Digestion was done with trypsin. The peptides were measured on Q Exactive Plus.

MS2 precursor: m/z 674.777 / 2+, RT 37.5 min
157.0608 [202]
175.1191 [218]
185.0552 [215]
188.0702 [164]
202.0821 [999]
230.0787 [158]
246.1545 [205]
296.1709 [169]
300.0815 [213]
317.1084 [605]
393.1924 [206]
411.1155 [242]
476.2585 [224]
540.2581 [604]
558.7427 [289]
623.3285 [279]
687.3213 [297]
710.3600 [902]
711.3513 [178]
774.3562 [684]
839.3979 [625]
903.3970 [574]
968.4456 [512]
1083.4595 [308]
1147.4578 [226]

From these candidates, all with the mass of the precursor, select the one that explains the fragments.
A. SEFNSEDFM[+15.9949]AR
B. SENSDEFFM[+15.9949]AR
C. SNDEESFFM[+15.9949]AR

Option C, SNDEESFFM[+15.9949]AR.

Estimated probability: 99%
Fragment annotation:
  175.1191 y1
  185.0552 b2-NH3
  202.0821 b2
  246.1545 y2
  300.0815 b3-NH3
  317.1084 b3
  393.1924 y3
  476.2585 y4-CH4SO
  540.2581 y4
  623.3285 y5-CH4SO
  687.3213 y5
  710.3600 y6-CH4SO
  774.3562 y6
  839.3979 y7-CH4SO
  903.3970 y7
  968.4456 y8-CH4SO
  1147.4578 y9